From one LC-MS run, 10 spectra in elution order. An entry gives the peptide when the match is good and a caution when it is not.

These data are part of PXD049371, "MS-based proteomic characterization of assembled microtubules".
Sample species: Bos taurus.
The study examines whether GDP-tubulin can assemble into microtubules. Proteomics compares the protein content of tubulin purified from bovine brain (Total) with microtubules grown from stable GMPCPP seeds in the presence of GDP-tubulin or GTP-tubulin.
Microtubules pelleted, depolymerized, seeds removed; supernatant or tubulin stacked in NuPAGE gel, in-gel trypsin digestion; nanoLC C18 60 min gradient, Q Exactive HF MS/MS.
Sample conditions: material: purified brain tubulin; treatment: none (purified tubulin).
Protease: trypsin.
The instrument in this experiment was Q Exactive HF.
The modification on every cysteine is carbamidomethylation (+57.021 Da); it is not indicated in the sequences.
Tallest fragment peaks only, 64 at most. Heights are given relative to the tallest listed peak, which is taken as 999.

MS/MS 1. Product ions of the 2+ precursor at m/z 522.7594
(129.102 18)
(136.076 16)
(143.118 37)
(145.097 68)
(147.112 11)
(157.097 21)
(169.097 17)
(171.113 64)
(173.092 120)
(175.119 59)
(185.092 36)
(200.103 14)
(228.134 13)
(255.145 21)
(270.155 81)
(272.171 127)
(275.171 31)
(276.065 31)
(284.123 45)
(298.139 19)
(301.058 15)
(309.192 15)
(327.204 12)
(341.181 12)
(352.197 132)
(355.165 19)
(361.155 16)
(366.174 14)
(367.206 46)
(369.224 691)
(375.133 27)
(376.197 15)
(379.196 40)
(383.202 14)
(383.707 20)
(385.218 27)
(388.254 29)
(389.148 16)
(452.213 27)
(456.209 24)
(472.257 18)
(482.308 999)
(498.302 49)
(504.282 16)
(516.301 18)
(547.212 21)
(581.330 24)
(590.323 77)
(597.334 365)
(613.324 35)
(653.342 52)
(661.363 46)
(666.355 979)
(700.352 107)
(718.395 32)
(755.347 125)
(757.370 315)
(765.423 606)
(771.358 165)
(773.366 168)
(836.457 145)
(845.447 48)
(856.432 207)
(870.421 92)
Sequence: no reliable match

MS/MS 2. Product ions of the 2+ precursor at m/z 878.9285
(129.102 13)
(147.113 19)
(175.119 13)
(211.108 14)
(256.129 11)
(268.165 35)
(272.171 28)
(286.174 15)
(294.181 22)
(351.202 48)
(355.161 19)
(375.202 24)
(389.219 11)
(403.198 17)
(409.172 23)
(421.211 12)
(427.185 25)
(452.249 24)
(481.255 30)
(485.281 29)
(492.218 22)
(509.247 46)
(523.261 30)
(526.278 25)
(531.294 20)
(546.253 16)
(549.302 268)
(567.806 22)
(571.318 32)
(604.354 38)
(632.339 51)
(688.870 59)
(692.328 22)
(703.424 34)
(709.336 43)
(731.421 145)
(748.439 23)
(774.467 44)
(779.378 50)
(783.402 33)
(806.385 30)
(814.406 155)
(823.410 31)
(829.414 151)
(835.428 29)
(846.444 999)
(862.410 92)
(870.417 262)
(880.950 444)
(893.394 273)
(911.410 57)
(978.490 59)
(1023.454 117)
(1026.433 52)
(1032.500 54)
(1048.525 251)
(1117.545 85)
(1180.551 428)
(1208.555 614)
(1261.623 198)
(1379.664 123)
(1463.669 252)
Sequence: RSIQFVDW[Oxidation]CPTGFK (confidence 90%)
Monoisotopic mass: 1755.8403 Da | Mass error: +1.2 ppm | Share of listed intensity explained: 67% | Order not fixed by the main ion series: R1-Q4
Fragment annotation:
b(7) 846.44
b(9) 1208.56
a(9) 1180.55
y(7)-H2O 893.39
y(5) 549.30
prec-NH3^2 870.42
b(12) 1463.67
b(8) 1048.53
b(7)-NH3 829.41
b(6) 731.42
y(7) 911.41
y(8) 1026.43
b(5) 632.34
y(3) 351.20
y(6) 709.34
a(5) 604.35
a(6) 703.42
b(4) 485.28
int. QFV 375.20
y(4) 452.25
y(2) 294.18
y(5)-H2O 531.29
y(1) 147.11
int. PTGF 403.20
y(1)-H2O 129.10
int. IQF 389.22
int. PTG 256.13

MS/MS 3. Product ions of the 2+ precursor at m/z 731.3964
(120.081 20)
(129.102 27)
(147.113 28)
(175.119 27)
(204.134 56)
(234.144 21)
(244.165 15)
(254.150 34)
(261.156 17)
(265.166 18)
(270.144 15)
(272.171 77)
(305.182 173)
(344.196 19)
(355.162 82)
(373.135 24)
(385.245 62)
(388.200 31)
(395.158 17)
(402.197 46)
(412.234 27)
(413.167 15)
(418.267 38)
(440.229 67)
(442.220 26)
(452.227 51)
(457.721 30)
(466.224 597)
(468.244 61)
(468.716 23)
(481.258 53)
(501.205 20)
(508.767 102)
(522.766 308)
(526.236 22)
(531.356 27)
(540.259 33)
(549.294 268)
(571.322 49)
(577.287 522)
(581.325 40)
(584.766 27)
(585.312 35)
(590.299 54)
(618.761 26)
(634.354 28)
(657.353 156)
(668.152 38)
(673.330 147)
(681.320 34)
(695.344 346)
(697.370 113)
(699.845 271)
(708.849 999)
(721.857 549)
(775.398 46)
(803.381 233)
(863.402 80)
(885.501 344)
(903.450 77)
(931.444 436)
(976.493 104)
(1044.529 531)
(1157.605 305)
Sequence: [Acetyl]-HLFHPEQLITGK (confidence 80%) / other (confidence 20%)
Fragment annotation:
b(7)^2 466.22
b(8) 1044.53
b(4) 577.29
b(7) 931.44
y(8) 885.50
b(8)^2 522.77
b(9) 1157.61
a(4) 549.29
b(6) 803.38
y(3) 305.18
int. PEQ 355.16
a(7) 903.45
b(3) 440.23
int. LITG 385.25
int. PEQL 468.24
y(2) 204.13
b(6)^2 402.20
int. PEQLI 581.33
y(4) 418.27
y(10)^2 585.31
y(1) 147.11
y(1)-H2O 129.10
a(3) 412.23
y(5) 531.36
immonium F 120.08
a(2) 265.17

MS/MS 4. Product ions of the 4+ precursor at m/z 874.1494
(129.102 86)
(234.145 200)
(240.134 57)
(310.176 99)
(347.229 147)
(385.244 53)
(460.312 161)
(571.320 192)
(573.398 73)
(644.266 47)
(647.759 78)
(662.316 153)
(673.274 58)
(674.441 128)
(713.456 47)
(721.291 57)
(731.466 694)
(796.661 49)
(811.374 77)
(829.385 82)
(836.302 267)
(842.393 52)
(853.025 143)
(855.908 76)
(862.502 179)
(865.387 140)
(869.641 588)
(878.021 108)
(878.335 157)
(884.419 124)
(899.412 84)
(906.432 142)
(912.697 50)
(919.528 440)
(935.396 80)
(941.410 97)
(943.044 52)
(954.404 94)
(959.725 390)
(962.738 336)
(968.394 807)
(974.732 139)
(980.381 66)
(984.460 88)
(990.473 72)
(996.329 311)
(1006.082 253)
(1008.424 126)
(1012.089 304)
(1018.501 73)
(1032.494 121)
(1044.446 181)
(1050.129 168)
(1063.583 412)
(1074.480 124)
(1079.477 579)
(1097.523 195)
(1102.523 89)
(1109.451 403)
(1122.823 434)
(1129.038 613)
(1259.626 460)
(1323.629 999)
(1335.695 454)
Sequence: unassigned

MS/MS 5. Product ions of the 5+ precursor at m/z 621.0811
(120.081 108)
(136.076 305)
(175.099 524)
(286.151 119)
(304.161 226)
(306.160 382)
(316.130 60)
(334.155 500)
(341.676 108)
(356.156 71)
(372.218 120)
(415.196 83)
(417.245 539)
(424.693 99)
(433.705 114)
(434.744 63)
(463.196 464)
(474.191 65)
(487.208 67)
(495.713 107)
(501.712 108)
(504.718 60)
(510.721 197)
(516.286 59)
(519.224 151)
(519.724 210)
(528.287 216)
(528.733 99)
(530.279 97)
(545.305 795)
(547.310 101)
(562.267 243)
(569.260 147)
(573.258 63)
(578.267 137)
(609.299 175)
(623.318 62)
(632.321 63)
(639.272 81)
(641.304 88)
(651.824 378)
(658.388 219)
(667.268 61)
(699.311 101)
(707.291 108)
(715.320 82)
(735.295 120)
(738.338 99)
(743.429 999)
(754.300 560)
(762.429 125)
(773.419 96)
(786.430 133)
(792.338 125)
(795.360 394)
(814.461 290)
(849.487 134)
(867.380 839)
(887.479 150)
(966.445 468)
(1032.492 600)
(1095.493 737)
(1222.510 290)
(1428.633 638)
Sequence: FWEVISDEHGIDPSGNYVGDSDLQLER and an aluminium ion in place of three protons (+23.958 Da), position not fixed by the fragments (confidence 40%) / other (confidence 60%)
Fragment annotation:
y(4) 545.31
b(12) 1428.63
y(3) 417.25
b(2) 334.16
b(3) 463.20
a(2) 306.16
immonium Y 136.08
b(22)^2 1222.51
b(4) 562.27
y(2) 304.16
y(5) 658.39
y(4)-NH3 528.29
y(9)-H2O^2 519.72
y(10)-H2O^2 569.26
y(10)^2 578.27
y(2)-H2O 286.15
immonium F 120.08
y(19)^3 699.31
y(9)^2 528.73
y(6) 773.42
int. WEV 415.20
int. PSGN 356.16

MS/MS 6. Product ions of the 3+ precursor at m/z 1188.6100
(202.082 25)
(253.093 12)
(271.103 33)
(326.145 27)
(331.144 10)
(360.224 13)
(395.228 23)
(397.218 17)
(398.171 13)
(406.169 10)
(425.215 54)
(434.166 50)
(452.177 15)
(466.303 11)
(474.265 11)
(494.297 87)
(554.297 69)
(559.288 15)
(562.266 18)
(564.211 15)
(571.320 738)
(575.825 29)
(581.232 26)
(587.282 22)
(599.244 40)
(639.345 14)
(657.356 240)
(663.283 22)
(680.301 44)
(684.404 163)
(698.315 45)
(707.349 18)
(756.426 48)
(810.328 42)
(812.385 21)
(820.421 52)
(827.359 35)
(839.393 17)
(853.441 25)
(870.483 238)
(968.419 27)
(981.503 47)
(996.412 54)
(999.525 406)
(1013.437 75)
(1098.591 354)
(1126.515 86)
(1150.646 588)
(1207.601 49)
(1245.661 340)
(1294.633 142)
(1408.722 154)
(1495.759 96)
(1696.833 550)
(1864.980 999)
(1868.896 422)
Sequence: RTIQFVDWCPTGFKVGIN[Deamidated]YQPPTVVPGGDLAK with an M+2 precursor (confidence 20%) / RTIQ[Deamidated]FVDWCPTGFKVGINYQPPTVVPGGDLAK with an M+2 precursor (confidence 20%) / RTIQFVDWCPTGFKVGINYQPPTVVPGGDLAK with an M+3 precursor (confidence 10%) / RTIQFVDWCPTGFKVGINYQ[Deamidated]PPTVVPGGDLAK with an M+2 precursor (confidence 5%) / other (confidence 45%)
Fragment annotation (top candidate):
y(12) 1150.65
y(7) 657.36
b(22)-H2O^2 1294.63
y(8) 756.43
y(12)^2 575.83
y(7)-H2O 639.35

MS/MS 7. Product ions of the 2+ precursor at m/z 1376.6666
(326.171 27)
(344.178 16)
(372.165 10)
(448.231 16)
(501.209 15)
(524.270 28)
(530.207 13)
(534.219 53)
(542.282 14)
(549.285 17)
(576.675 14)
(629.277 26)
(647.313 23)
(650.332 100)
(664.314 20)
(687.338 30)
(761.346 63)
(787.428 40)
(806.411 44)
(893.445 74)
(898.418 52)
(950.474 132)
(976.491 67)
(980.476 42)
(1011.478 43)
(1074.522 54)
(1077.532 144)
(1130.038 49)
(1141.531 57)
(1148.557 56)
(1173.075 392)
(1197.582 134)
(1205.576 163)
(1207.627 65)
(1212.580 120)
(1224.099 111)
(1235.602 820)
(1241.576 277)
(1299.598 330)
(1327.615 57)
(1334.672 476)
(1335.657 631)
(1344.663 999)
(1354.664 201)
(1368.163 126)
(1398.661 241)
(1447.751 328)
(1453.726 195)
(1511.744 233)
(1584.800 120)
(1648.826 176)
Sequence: [Formyl]-LTTPTYGDLNHLVSATM[Oxidation]SGVTTCLR (confidence 40%) / LT[Formyl]TPTYGDLNHLVSATM[Oxidation]SGVTTCLR (confidence 25%) / LTT[Formyl]PTYGDLNHLVSATM[Oxidation]SGVTTCLR (confidence 25%) / other (confidence 10%)
Fragment annotation (top candidate):
prec-CH4SO^2 1344.66
y(12)-CH4SO 1235.60
y(13)-CH4SO 1334.67
y(12) 1299.60
y(14)-CH4SO 1447.75
b(11) 1241.58
y(13) 1398.66
y(14) 1511.74
b(12) 1354.66
b(13) 1453.73
y(15) 1648.83
y(10)-CH4SO 1077.53
prec-NH3^2 1368.16
y(11) 1212.58
y(15)-CH4SO 1584.80
y(5) 650.33
y(8) 893.45
y(9)-CH4SO 976.49
y(10) 1141.53
int. PTYGD 534.22
y(7) 806.41
b(6)-H2O 687.34
b(5)-H2O 524.27
b(3)-H2O 326.17
y(4) 549.29
b(3) 344.18
y(3) 448.23
b(5) 542.28

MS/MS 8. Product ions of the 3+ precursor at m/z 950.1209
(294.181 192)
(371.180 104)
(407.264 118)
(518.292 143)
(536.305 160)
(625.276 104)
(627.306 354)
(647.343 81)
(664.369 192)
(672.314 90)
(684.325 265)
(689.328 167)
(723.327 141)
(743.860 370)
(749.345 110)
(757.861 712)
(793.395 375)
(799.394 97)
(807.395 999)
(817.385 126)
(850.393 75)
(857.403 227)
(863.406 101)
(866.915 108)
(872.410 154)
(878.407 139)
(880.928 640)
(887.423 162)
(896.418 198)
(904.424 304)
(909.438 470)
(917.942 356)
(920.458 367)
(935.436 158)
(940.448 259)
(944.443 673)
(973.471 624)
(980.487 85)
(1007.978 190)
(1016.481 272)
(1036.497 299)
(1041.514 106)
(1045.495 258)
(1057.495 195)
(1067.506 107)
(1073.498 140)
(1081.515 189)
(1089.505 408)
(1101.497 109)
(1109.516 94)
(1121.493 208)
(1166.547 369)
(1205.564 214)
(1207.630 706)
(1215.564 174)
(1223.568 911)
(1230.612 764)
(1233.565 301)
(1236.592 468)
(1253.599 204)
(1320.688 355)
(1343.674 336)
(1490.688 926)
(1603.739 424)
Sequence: SGPFGQLFRPDNFIFGQTGAGNNWAK, carrying a sodium ion in place of a proton (+21.982 Da) at an undetermined site (confidence 40%) / other (confidence 60%)
Fragment annotation:
y(22)^2 1230.61
prec-NH3^3 944.44
b(9)-NH3 973.47
y(24)-H2O^2 1343.67
y(12)-NH3 1233.57
b(19)-NH3^2 1036.50
b(18)^2 1016.48
y(18)^2 1007.98
y(19)^2 1081.52
y(6) 689.33
y(16)-H2O^2 872.41
y(8) 817.39
y(6)-NH3 672.31

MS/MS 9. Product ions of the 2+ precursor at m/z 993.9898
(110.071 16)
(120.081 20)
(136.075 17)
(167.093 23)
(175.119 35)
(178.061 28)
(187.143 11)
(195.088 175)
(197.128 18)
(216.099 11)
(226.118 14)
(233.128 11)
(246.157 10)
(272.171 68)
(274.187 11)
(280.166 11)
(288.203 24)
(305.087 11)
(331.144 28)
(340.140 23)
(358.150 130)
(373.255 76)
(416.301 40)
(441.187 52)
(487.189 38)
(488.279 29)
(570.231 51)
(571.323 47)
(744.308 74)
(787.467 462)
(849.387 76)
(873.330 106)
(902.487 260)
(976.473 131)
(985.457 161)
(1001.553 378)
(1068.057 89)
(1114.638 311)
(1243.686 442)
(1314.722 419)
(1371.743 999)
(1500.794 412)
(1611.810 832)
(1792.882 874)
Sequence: GHYT[Formyl]EGAELVDSVLDVVR (confidence 90%)
Monoisotopic mass: 1985.9694 Da | Mass error: -2.2 ppm | Share of listed intensity explained: 87% | Order not fixed by the main ion series: G1-H2, S12-L14
Fragment annotation:
y(13) 1371.74
y(16) 1792.88
y(15)-H2O 1611.81
y(7) 787.47
y(11) 1243.69
y(12) 1314.72
y(14) 1500.79
y(9) 1001.55
y(10) 1114.64
y(8) 902.49
b(2) 195.09
b(3) 358.15
b(8) 873.33
y(3) 373.26
b(7) 744.31
b(4) 487.19
y(1) 175.12
y(4) 488.28
b(3)-H2O 340.14
a(2) 167.09
immonium Y 136.08
immonium H 110.07
y(2) 274.19

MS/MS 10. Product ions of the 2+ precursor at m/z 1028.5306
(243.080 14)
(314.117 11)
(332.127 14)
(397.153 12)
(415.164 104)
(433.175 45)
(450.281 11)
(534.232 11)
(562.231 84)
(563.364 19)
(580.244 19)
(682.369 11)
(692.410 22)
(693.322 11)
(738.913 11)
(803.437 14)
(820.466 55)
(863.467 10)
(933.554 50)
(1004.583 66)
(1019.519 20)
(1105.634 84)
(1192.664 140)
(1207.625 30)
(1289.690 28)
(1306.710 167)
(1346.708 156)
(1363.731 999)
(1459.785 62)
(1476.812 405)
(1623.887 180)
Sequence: MAETFIGNSTAIQELFKR (confidence 75%) / other (confidence 25%)
Fragment annotation:
y(12) 1363.73
y(13) 1476.81
y(14) 1623.89
y(11) 1306.71
y(12)-NH3 1346.71
y(10) 1192.66
b(4)-H2O 415.16
y(9) 1105.63
b(5)-H2O 562.23
y(8) 1004.58
y(13)-NH3 1459.79
y(6) 820.47
y(7) 933.55
b(4) 433.18
y(11)-NH3 1289.69
y(5) 692.41
prec-H2O^2 1019.52
y(4) 563.36
b(5) 580.24
y(6)-NH3 803.44
b(3) 332.13
b(3)-H2O 314.12
y(3) 450.28
y(12)^2 682.37
b(6) 693.32
y(13)^2 738.91